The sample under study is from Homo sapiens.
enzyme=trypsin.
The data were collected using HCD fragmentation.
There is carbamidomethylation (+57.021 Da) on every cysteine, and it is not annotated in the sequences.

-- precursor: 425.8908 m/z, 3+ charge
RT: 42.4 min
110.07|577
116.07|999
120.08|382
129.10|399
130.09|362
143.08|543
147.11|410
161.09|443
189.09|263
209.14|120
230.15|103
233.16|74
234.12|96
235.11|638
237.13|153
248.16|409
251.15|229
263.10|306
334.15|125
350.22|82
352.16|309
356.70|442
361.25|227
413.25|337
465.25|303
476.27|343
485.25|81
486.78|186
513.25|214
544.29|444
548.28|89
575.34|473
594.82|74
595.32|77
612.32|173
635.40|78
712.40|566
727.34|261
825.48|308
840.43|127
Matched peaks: 116.07: y2-NH3²⁺ | 235.11: int N(+0.98)F-CO | 110.07: immonium H | 712.40: y6 | 575.34: y5 | 544.29: y9²⁺ | 161.09: a2 | 356.70: y6²⁺ | 147.11: y1 | 248.16: y2 | 129.10: y1-H2O | 120.08: immonium F | 130.09: y1-NH3 | 476.27: y4 | 413.25: y7²⁺ | 352.16: int HVD | 825.48: y7 | 263.10: int N(+0.98)F | 465.25: int LHVD | 189.09: b2 | 251.15: int LH | 361.25: y3 | 513.25: int N(+0.98)FLH | 486.78: y8²⁺ | 237.13: int HV | 209.14: int HV-CO | 230.15: y2-H2O | 350.22: int LHV | 595.32: y10²⁺ iso1 | 594.82: y10²⁺
Possible peptides:
1) STN(+0.98)FLHVDITK 99%
Molecular formula: C57H90N14O19 | Precursor error: -0.1 ppm | Bond coverage: 10 of 10 | From protein: 1-acylglycerol-3-phosphate O-acyltransferase PNPLA3 (PNPLA3, Q9NST1) | Species: Homo sapiens | Measured neutral mass: 1274.651 Da | Stretches of unproven order: none